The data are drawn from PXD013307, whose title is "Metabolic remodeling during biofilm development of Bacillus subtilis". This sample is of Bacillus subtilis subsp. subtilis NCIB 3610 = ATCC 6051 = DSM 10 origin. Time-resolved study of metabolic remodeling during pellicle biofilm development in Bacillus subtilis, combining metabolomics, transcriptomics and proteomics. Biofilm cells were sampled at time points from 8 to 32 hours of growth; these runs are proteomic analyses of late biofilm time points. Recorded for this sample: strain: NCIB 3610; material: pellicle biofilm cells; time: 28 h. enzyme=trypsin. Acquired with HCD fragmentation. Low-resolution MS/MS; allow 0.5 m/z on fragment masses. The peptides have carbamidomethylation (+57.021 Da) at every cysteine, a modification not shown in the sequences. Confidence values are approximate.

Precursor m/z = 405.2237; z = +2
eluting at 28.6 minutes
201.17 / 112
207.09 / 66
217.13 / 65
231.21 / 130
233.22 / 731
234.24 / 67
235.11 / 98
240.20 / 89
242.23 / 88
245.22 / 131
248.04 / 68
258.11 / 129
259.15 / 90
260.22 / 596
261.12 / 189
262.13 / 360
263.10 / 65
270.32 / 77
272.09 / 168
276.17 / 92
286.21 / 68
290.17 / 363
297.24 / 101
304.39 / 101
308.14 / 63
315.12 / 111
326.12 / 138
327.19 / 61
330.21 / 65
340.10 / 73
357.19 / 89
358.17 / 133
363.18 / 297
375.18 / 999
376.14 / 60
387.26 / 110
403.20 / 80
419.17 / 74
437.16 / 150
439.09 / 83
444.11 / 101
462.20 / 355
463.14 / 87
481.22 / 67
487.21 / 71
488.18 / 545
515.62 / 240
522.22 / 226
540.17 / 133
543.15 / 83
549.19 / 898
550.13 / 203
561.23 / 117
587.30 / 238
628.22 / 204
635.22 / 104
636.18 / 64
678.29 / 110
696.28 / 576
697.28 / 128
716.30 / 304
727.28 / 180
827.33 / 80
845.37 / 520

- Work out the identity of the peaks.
  233.22 [a2] | 242.23 [y2-H2O] | 260.22 [y2] | 261.12 [b2] | 330.21 [b3-H2O] | 357.19 [y3-H2O] | 358.17 [y3-NH3] | 375.18 [y3] | 376.14 [y3 isotope] | 462.20 [y4] | 463.14 [y4 isotope] | 522.22 [a5] | 549.19 [y5] | 678.29 [y6-H2O] | 696.28 [y6] | 697.28 [y6 isotope]

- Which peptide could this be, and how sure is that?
    LFSSDIK (confident)

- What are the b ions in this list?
  b2.